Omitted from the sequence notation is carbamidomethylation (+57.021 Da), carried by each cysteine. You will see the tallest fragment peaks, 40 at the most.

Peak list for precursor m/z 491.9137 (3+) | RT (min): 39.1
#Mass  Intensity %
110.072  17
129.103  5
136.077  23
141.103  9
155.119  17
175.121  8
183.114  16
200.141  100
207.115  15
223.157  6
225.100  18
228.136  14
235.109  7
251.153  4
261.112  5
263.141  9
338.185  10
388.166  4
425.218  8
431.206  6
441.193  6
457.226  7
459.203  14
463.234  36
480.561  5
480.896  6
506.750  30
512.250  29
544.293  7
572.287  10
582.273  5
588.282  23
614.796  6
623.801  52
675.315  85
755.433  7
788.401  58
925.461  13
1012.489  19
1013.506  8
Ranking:
#1 NIAYSHIYSSYR	0.99
Modifications: none | Calculated mass: 1472.7048 Da | Error: +9.8 ppm | Explained intensity: 82% | Bonds covered: 10 of 11 | Neutral mass: 1472.719 Da | Residues whose order the peaks leave open: N1-I2
Ion assignments:
110.07,imm H
136.08,imm Y
175.12,y1
200.14,a2
207.12,int. AY-CO
223.16,int. HI-CO
225.10,int. SH
228.14,b2
235.11,int. AY
251.15,int. HI
338.19,y2
388.17,int. YSH
425.22,y3
459.20,int. AYSH
463.23,y7^2
506.75,y8^2
512.25,y4
588.28,y9^2
614.80,y10-H2O^2
623.80,y10^2
675.32,y5
788.40,y6
925.46,y7
1012.49,y8

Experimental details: The analysed material came from Homo sapiens. These are HCD spectra.